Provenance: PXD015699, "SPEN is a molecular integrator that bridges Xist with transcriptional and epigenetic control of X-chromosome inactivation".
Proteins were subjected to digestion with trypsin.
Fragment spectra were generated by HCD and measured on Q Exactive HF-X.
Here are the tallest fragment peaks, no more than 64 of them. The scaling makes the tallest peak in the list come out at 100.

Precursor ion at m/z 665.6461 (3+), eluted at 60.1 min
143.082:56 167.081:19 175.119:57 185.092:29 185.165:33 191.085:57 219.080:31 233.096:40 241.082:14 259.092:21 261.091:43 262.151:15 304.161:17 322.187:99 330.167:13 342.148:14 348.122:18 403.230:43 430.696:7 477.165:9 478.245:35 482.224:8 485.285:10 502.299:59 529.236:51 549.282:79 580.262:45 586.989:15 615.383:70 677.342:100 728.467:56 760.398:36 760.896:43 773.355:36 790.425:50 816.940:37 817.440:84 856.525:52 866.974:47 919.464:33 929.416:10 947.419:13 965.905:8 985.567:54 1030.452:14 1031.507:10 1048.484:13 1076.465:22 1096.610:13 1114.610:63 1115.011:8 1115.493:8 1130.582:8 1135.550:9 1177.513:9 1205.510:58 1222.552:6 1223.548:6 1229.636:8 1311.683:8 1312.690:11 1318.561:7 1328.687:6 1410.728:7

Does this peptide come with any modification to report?
None to report.

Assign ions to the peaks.
175.119 y1
262.151 y2
478.245 y4
549.282 y5
677.342 y6
790.425 y7
919.464 y8
1135.550 y10
529.236 b4
773.355 b6
430.696 b7²⁺
947.419 b8
1076.465 b9
1205.510 b10
330.167 y6-H2O²⁺
929.416 b8-H2O
1177.513 a10

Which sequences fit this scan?
NREEPFSSEEIQACLSR
ID confidence: secure
Lower-ranked matches: none in contention

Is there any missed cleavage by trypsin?
Yes, 1: after R2.

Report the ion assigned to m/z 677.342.
Ion: y6. m/z: 677.342. Corresponds to the last 6 residues (QACLSR), charge 1+.